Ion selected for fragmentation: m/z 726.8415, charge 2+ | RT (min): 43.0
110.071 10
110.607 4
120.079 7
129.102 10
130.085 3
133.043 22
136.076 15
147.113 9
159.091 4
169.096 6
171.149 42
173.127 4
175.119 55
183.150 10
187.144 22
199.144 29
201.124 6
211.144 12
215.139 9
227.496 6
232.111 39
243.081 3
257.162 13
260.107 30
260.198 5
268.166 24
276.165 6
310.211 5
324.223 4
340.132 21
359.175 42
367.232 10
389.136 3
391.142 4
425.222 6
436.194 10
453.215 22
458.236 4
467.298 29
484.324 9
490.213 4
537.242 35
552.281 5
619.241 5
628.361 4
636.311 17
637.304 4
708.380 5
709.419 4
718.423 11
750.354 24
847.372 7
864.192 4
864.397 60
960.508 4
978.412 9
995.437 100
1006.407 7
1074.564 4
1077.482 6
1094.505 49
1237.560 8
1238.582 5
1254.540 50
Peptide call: VVC(cam)VMNNVTC(cam)TR [99%]
Mods: carbamidomethylation on C3 and carbamidomethylation on C10 | Molecular formula: C57H101N19O19S3 | Calculated mass: 1451.6683 Da | Error: +0.1 ppm | Cleavages seen: 10 of 11 | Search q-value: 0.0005 | Protein match: Fatty acid-binding protein 5 (FABP5, P55052) | Organism: Bos taurus
Peak annotations:
* 133.04 = immonium C(cam)
* 171.15 = a(2)+
* 173.13 = int. VT-CO
* 175.12 = y(1)+
* 199.14 = b(2)+
* 201.12 = int. VT
* 232.11 = int. VC(cam)-CO
* 260.11 = int. VC(cam)
* 276.17 = y(2)+
* 359.18 = b(3)+
* 391.14 = int. C(cam)VM
* 436.19 = y(3)+
* 458.24 = b(4)+
* 490.21 = int. VC(cam)VM
* 537.24 = y(4)+
* 636.31 = y(5)+
* 750.35 = y(6)+
* 847.37 = y(7)-NH3+
* 864.40 = y(7)+
* 978.41 = y(8)-NH3+
* 995.44 = y(8)+
* 1077.48 = y(9)-NH3+
* 1094.51 = y(9)+
* 1254.54 = y(10)+

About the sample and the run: Species sampled: Bos taurus. Sample details: strain: Holstein; material: rumen epithelium. Proteins were proteolysed with trypsin. Note that the data were acquired on Q Exactive HF with HCD fragmentation.